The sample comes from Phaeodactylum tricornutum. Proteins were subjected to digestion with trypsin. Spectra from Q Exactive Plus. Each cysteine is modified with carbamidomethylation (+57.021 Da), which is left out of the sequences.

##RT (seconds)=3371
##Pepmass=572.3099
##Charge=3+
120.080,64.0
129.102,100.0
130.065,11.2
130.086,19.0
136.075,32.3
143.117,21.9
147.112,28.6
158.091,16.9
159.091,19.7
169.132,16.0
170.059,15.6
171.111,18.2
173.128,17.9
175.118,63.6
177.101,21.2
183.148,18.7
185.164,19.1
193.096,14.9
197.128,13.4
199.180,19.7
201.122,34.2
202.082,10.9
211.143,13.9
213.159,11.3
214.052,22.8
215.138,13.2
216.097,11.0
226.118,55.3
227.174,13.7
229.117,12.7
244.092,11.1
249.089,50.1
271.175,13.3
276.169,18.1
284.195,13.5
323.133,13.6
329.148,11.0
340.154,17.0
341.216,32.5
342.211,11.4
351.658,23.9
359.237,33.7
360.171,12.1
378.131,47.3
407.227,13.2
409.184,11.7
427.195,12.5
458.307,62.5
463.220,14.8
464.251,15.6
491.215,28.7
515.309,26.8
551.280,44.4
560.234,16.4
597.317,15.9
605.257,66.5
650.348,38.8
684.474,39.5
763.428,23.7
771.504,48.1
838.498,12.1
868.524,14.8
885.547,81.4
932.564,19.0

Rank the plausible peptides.
TM(ox)EINPQNSIIVALR (confident)

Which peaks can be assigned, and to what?
885.547 = y8; 605.257 = b5; 175.118 = y1; 458.307 = y4; 249.089 = b2; 771.504 = y7; 378.131 = b3; 684.474 = y6; 359.237 = y3; 491.215 = b4; 158.091 = y1-17; 868.524 = y8-17; 463.220 = a4; 284.195 = internal IVA; 271.175 = y2-17; 342.211 = y3-17

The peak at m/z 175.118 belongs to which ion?
The peak at m/z 175.118 is the ion y1, which here means the last residue (R), charge 1+.

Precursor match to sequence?
Calculated m/z 572.3101 implies an error of -0.3 ppm.

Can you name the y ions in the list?
y1, y3, y4, y6, y7 and y8.

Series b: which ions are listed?
b2, b3, b4 and b5.